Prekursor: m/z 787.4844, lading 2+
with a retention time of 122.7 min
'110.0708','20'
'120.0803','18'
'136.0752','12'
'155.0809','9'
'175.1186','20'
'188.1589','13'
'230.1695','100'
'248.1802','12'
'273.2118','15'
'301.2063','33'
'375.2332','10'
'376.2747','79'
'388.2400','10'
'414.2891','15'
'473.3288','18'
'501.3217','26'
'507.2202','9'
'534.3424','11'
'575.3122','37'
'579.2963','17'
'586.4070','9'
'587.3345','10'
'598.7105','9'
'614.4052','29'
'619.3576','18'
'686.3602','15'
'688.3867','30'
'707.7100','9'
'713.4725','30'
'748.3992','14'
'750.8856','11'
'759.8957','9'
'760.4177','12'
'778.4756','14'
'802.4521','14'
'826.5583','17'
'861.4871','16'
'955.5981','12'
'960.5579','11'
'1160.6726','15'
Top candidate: [TMT6plex]-ALSLVLEQDK[TMT6plex] [0.99]
Modified residues: a TMT 6/10/11-plex tag on the N-terminus and a TMT 6/10/11-plex tag on K10
Formula: C65[13C]8H126N14[15N]2O21
Theoretical neutral mass: 1572.9493 Da
Error: +3.2 ppm
Intensity explained: 60%
Backbone bonds with an ion: 8 of 9
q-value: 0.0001
From protein: HBS1-like protein (HBS1L, A0ABI7X7N3)
Species: Felis catus
Measured neutral mass: 1572.954 Da
Fragment annotation:
- 230.1695: whole tag
- 273.2118: a1
- 301.2063: b1
- 376.2747: y1
- 414.2891: b2
- 473.3288: a3
- 501.3217: b3
- 586.4070: a4
- 614.4052: b4
- 619.3576: y3
- 713.4725: b5
- 748.3992: y4
- 778.4756: parent-18(2+)
- 826.5583: b6
- 861.4871: y5
- 955.5981: b7
- 960.5579: y6
- 1160.6726: y8

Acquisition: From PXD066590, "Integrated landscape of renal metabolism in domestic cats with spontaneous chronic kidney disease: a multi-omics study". Sample: Felis catus. The sample: material: kidney cortex. Proteins were cut into peptides with trypsin. Tandem mass spectra were obtained on Orbitrap Fusion Lumos.